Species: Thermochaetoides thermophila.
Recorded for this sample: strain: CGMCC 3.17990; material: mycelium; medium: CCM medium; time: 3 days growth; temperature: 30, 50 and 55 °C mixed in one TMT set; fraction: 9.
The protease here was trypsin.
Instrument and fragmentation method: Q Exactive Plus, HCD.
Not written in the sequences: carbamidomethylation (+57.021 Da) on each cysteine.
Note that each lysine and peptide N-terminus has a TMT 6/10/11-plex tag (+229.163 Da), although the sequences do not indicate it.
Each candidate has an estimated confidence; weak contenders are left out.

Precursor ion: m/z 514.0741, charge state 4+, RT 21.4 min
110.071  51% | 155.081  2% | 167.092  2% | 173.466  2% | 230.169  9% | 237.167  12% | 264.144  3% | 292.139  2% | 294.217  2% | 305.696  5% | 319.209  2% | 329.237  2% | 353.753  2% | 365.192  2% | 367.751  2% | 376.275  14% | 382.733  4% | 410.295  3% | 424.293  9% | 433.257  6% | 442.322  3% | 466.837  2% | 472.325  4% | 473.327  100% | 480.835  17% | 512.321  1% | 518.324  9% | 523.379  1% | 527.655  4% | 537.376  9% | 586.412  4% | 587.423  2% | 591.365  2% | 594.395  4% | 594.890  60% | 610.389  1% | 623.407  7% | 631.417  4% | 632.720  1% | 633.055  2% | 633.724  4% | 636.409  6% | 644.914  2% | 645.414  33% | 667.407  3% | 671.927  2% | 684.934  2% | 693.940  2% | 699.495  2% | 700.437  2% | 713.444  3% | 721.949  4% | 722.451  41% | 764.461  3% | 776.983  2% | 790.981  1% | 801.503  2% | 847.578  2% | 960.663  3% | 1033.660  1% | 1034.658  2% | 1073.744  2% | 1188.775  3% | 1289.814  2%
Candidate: KFLLIDTPGHPK
Estimated confidence: near certain, 99%
Alternatives: none in contention
Cleavages seen: 11 of 11
Protein match: Signal recognition particle receptor subunit beta (CTHT_0022040, G0S401)
Location: 140-151
Organism: Chaetomium thermophilum
Stretches of unproven order: none
Peak assignments: 473.327 -> y(2) | 594.890 -> b(6)++ | 110.071 -> immonium H | 722.451 -> b(9)++ | 645.414 -> b(7)++ | 480.835 -> b(4)++ | 376.275 -> y(1) | 237.167 -> y(2)++ | 537.376 -> b(5)++ | 424.293 -> b(3)++ | 230.169 -> whole tag | 636.409 -> b(7)-H2O++ | 433.257 -> y(6)++ | 305.696 -> y(3)++ | 472.325 -> b(4)-NH3++ | 527.655 -> b(10)+++ | 382.733 -> y(5)++ | 1188.775 -> b(6) | 667.407 -> y(4) | 713.444 -> b(9)-H2O++ | 960.663 -> b(4) | 764.461 -> y(5) | 292.139 -> int PGH | 367.751 -> b(2)++ | 684.934 -> b(8)-H2O++ | 693.940 -> b(8)++ | 1289.814 -> b(7) | 155.081 -> int PG | 847.578 -> b(3) | 1073.744 -> b(5) | 294.217 -> b(1)++ | 587.423 -> b(1) | 790.981 -> b(10)++ | 610.389 -> y(3)